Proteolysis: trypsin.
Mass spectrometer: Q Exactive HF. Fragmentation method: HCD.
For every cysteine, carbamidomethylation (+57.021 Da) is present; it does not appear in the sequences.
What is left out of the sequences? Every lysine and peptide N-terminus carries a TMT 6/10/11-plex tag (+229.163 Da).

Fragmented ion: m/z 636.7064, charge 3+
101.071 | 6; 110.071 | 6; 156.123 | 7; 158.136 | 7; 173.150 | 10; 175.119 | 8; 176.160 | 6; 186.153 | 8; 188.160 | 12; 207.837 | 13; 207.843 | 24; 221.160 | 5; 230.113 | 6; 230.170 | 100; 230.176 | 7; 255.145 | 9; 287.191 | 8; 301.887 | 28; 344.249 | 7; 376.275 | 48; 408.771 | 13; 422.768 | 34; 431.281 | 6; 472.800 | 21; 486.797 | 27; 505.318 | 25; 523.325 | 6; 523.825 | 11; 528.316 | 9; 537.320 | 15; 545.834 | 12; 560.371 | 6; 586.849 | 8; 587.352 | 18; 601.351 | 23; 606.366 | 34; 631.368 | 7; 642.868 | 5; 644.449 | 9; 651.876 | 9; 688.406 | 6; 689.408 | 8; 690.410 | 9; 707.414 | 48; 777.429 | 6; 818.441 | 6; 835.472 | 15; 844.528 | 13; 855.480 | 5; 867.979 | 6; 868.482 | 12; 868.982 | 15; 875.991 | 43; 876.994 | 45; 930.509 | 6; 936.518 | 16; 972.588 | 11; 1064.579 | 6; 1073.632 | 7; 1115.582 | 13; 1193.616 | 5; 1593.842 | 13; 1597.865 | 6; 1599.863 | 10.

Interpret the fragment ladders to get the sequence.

Neutral mass 1907.097 Da (precursor m/z 636.7064, 3+).

y ladder, starting at 19.018 for water plus a proton, read from the C-terminus:
y1 376.275: +357.257 = K(+229.16)
y2 505.318: +129.043 = E
y3 606.366: +101.048 = T
y4 707.414: +101.048 = T
y5 835.472: +128.058 = Q
y6 936.518: +101.046 = T
y7 1064.579: +128.061 = Q
y8 1193.616: +129.037 = E
Interval from the last y ion to the full peptide (MH+): 714.49 = maybe K(+229.16) + Q, after taking off the terminal +229.16; order not shown

b series, N-terminal residue first, counted from a proton (1.007):
b1 287.191: +286.184 = G with the terminal +229.16
b2 644.449: +357.258 = K(+229.16)
b4 844.528: +200.079 = maybe A + E; order not shown
b5 972.588: +128.060 = Q
b6 1073.632: +101.044 = T

The complement of y 1193.616 lies 71.05 from b 644.449: A

The assignment is GKAEQTQTTEK, and calculation gives its mass as 1907.093 Da.

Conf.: 0.99
Marked peaks: {"y1 +K": 376.275, "y2 +E": 505.318, "y3 +T": 606.366, "y4 +T": 707.414, "y5 +Q": 835.472, "y6 +T": 936.518, "y7 +Q": 1064.579, "y8 +E": 1193.616, "b1 +G": 287.191, "b2 +K": 644.449, "b4 +AE": 844.528, "b4++": 422.768, "b5 +Q": 972.588, "b5++": 486.797, "b6 +T": 1073.632, "b6++": 537.320, "b7++ +Q": 601.351, "b8++ +T": 651.876, "y4-H2O": 689.408, "y5-NH3": 818.441, "b6-H2O++": 528.316, "b8-H2O++": 642.868, "Q immonium": 101.071, "whole tag": 230.170}